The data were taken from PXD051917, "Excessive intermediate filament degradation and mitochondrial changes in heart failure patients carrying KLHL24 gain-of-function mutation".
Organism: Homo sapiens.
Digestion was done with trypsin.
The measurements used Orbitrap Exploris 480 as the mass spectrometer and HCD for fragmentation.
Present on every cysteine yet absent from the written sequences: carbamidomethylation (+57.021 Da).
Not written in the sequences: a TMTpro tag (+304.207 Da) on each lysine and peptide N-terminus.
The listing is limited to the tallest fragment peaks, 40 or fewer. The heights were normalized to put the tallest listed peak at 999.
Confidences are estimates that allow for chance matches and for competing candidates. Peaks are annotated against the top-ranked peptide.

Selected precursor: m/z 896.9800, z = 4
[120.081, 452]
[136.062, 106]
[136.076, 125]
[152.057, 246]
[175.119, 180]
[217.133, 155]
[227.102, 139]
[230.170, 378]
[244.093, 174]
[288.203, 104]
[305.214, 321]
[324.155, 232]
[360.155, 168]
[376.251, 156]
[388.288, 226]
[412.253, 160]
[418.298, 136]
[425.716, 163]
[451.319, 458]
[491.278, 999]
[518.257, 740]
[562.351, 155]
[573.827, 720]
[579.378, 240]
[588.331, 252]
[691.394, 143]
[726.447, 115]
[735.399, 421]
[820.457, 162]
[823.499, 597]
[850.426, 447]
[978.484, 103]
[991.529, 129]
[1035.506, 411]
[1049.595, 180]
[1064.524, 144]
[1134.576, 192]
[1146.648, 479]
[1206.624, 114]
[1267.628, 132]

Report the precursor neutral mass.
3583.891 Da, calculated as (m/z − 1.00728) × 4.

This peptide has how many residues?
A total of 24 residues.

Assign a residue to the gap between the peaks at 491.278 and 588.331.
The difference is 97.053, which corresponds to proline (P), residue mass 97.053.

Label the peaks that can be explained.
  451.32 y1
  579.38 y2
  726.45 y3
  823.50 y4
  412.25 y4^2+
  1049.60 y6
  1146.65 y7
  573.83 y7^2+
  376.25 b1
  491.28 b2
  588.33 b3
  735.40 b4
  850.43 b5
  978.48 b6
  1035.51 b7
  1134.58 b8
  562.35 y2-17
  227.10 int. EP
  244.09 int. DQ
  324.16 int. EPP
  360.16 int. DPF
  691.39 int. KEE
  120.08 F immonium
  305.21 cleaved tag

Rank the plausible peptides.
ADPFDQGVVATDEVKEEPPEPFQK [high]

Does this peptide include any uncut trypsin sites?
Missed sites: 1, after K15.

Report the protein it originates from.
Zinc finger protein 618 (ZNF618, Q5T7W0), residues 225 to 248.